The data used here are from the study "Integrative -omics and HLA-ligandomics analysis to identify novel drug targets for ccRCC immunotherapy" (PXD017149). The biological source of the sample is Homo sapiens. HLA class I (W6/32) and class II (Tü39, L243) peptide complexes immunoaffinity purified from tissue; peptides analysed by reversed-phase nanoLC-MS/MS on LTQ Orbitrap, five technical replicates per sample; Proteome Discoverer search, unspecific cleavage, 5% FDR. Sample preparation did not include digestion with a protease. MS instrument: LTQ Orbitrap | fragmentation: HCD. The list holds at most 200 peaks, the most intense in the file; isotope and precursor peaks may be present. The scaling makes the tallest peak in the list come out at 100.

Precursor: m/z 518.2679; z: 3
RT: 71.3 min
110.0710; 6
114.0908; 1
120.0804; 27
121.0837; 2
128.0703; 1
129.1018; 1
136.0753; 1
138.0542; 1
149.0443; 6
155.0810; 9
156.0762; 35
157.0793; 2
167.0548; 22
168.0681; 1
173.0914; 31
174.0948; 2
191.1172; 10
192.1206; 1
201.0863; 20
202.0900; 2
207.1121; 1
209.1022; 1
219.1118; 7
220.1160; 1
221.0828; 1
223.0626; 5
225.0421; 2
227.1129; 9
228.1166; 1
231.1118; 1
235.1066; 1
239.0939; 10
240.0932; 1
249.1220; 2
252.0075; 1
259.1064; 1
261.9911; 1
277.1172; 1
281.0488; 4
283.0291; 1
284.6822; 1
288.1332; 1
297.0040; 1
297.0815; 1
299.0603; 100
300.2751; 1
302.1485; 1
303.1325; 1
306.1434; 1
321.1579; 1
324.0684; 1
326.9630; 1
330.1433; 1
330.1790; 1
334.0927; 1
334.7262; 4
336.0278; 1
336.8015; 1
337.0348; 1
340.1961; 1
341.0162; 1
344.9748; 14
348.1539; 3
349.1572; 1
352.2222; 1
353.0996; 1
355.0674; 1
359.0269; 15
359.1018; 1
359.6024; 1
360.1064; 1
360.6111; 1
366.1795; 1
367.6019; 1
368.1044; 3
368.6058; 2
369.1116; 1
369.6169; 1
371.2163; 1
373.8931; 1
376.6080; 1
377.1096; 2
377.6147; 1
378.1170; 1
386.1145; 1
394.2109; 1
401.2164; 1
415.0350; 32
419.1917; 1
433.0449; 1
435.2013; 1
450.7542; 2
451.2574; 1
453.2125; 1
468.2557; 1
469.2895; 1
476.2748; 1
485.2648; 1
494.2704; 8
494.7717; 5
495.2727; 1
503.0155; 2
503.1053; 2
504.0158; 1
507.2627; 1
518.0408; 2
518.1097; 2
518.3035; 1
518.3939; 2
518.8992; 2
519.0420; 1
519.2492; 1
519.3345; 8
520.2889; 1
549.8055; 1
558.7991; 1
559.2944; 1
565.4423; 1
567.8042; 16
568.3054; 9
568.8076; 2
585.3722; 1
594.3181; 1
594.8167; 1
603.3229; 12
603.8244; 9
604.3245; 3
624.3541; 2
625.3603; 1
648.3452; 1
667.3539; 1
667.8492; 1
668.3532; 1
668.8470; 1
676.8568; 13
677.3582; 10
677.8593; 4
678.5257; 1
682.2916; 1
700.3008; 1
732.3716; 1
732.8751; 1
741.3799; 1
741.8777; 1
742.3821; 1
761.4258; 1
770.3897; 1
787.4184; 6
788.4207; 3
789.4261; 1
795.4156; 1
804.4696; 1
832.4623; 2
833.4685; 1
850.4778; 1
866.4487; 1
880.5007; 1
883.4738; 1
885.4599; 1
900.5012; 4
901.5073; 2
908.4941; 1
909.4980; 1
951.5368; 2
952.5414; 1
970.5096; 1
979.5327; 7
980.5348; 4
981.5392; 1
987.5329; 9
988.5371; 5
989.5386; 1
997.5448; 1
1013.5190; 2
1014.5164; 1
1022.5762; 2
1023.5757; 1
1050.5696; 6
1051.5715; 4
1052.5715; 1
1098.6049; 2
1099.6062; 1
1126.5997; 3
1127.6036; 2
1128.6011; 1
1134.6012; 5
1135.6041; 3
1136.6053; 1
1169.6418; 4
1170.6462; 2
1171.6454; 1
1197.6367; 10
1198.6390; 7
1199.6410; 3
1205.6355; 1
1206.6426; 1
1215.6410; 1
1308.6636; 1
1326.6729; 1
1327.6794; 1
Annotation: y1+ 156.0762; y2+ 227.1129; y3+ 340.1961; y4+ 468.2557; y5+ 624.3541; y6+ 787.4184; y6++ 394.2109; y7+ 900.5012; y7++ 450.7542; y8+ 987.5329; y8++ 494.2704; y9+ 1134.6012; y9++ 567.8042; y10+ 1205.6355; y10++ 603.3229; y11++ 676.8568; y12++ 741.3799; b2+ 201.0863; b3+ 348.1539; b4+ 419.1917; b11+ 1326.6729; y2-H2O+ 209.1022; y6-NH3+ 770.3897; y7-NH3+ 883.4738; y8-NH3+ 970.5096; y8-H2O++ 485.2648; y9-H2O++ 558.7991; y10-H2O++ 594.3181; y11-H2O++ 667.8492; y12-H2O++ 732.3716; b3-H2O+ 330.1433; b11-H2O+ 1308.6636; a2+ 173.0914; FA-CO internal 191.1172; FS-CO internal 207.1121; FA internal 219.1118; FS internal 235.1066; EF-CO internal 249.1220; EF-H2O internal 259.1064; EF internal 277.1172; AFS-H2O internal 288.1332; AFS internal 306.1434; FAF internal 366.1795; FAFS internal 453.2125; RQLA internal 469.2895; SLYR internal 520.2889; immonium H 110.0710; immonium F 120.0804; immonium Y 136.0753; immonium F 13C 121.0837; y1+ 13C 157.0793; a2+ 13C 174.0948; FA-CO internal 13C 192.1206; b2+ 13C 202.0900; FA internal 13C 220.1160; y2+ 13C 228.1166; b3+ 13C 349.1572; y7++ 13C 451.2574; y8++ 13C 494.7717; y8++ 13C2 495.2727; y9++ 13C 568.3054; y9++ 13C2 568.8076; y10-H2O++ 13C 594.8167; y10++ 13C 603.8244; y10++ 13C2 604.3245; y5+ 13C 625.3603; y11-H2O++ 13C 668.3532; y11++ 13C 677.3582; y11++ 13C2 677.8593; y12-H2O++ 13C 732.8751; y12++ 13C 741.8777; y12++ 13C2 742.3821; y6+ 13C 788.4207; y6+ 13C2 789.4261; y7+ 13C 901.5073; y8+ 13C 988.5371; y8+ 13C2 989.5386; y9+ 13C 1135.6041; y9+ 13C2 1136.6053; y10+ 13C 1206.6426; b11+ 13C 1327.6794
Best match: AEFAFSLYRQLAH
Confidence: almost certain
Modifications: none | Mass error: -1.0 ppm | Bonds covered: 12 of 12 | Source protein: Alpha-1-antitrypsin (SERPINA1, P01009) | Measured neutral mass: 1551.782 Da | Residues whose order the peaks leave open: none